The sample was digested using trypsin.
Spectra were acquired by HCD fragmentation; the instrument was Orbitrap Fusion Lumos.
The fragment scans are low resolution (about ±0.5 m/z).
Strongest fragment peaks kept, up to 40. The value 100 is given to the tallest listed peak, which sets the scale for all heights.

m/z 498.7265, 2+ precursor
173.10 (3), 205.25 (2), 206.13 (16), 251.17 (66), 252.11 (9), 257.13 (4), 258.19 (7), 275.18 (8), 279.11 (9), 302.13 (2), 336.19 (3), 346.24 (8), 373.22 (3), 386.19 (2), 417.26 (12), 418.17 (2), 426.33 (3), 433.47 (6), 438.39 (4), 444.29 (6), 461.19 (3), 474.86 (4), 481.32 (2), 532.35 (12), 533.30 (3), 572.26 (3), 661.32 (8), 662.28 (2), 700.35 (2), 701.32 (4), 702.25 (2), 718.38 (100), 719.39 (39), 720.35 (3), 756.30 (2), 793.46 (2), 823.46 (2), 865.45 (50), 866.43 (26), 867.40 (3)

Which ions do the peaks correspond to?
| m/z | ion |
|---|---|
| 275.18 | y2 |
| 346.24 | y3 |
| 417.26 | y4 |
| 532.35 | y5 |
| 661.32 | y6 |
| 718.38 | y7 |
| 865.45 | y8 |
| 279.11 | b2 |
| 336.19 | b3 |
| 257.13 | y2-H2O |
| 258.19 | y2-NH3 |
| 700.35 | y7-H2O |
| 701.32 | y7-NH3 |
| 251.17 | a2 |
| 418.17 | y4 isotope |
| 533.30 | y5 isotope |
| 662.28 | y6 isotope |
| 702.25 | y7-NH3 isotope |
| 719.39 | y7 isotope |
| 866.43 | y8 isotope |

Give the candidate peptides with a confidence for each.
{"MFGEDAAQK": "near certain, 99%"}